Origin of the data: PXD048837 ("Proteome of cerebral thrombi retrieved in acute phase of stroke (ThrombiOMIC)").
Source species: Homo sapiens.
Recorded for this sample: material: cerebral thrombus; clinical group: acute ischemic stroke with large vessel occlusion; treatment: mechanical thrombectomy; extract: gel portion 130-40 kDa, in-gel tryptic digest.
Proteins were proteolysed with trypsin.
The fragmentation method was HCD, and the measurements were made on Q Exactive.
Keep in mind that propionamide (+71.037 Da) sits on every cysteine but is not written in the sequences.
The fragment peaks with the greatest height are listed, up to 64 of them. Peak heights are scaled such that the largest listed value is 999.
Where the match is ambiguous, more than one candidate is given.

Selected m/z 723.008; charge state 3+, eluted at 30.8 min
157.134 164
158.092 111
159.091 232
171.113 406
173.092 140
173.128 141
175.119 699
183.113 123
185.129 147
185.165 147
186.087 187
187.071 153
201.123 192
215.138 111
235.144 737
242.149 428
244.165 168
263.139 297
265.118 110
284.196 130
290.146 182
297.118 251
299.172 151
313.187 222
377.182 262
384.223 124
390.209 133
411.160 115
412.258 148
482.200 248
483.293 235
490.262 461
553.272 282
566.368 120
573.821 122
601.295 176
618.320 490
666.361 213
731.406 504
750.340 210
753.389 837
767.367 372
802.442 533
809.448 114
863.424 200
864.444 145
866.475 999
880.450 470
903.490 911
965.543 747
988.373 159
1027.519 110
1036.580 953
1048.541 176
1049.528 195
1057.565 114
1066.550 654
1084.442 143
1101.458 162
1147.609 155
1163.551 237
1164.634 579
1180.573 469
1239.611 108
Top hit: EGQNANMENLYTALQSIDR (prob. 99%)
Molecular formula: C89H143N27O34S; Theoretical neutral mass: 2166.0011 Da; Backbone bonds with an ion: 10 of 18; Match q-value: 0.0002; Protein: Ankyrin-1 (ANK1, P16157); Position in protein: 1458-1476; Observed mass: 2166.002 Da; Order not fixed by the main ion series: E1-G2, Q3-N9, S16-I17
What each peak is: 158.092: y1-NH3 | 175.119: y1 | 187.071: b2 | 290.146: y2 | 297.118: b3-H2O | 313.187: int. ALQ | 411.160: b4-H2O | 482.200: b5-H2O | 490.262: y4 | 601.295: y5-NH3 | 618.320: y5 | 731.406: y6 | 802.442: y7 | 903.490: y8 | 988.373: b9 | 1048.541: y9-H2O | 1049.528: y9-NH3 | 1066.550: y9 | 1084.442: b10-NH3 | 1101.458: b10